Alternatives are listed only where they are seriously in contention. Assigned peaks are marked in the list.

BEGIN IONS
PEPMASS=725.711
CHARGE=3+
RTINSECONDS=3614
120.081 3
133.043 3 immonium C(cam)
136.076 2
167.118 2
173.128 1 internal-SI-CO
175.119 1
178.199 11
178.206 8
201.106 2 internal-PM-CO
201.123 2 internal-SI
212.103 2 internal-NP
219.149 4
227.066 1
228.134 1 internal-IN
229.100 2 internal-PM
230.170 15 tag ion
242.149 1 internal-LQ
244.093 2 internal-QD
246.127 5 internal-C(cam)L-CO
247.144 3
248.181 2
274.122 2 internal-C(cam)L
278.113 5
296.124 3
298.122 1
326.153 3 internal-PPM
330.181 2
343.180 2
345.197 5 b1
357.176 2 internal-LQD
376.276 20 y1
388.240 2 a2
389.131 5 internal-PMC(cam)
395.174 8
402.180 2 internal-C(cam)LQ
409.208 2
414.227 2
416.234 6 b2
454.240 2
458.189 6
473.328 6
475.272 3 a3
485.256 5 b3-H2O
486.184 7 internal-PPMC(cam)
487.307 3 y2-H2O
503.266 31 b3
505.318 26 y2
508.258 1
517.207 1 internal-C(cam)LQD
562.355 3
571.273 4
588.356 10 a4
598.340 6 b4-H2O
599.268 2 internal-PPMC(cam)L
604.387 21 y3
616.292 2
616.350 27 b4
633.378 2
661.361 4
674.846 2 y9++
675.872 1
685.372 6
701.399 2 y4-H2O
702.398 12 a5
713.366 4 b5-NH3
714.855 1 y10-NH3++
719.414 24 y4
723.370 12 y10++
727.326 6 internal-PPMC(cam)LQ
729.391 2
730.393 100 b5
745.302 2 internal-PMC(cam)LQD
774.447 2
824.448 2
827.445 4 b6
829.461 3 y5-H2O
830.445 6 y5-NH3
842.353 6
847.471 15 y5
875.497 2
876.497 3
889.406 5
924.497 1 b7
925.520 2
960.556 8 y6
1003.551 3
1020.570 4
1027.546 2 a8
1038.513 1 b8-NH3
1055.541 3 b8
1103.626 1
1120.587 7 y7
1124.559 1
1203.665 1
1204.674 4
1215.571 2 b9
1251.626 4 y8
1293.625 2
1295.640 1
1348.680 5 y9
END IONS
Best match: (tmt)-DASINPPMC(cam)LQDVEK(tmt) (prob. 0.99)
Mods: a TMT 6/10/11-plex tag on the N-terminus, carbamidomethylation on C9 and a TMT 6/10/11-plex tag on K15; Molecular formula: C87[13C]8H157N21[15N]2O30S2; Theoretical neutral mass: 2174.1117 Da; Matched intensity: 76%; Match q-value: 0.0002; From protein: Carboxylesterase 3B (Ces3b, Q8VCU1); Organism: Mus musculus; Neutral mass: 2174.111 Da

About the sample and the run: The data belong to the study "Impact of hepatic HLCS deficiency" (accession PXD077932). Species sampled: Mus musculus. Sample details: run type: fraction series; material: liver; genotype: Hlcs floxed; time: 24 h fasted; tmt mix: eGFP-injected control and iCre-injected Hlcs liver knockout; fraction: 13. The peptides result from digestion with trypsin. Instrument: Orbitrap Fusion Lumos; fragmentation: HCD.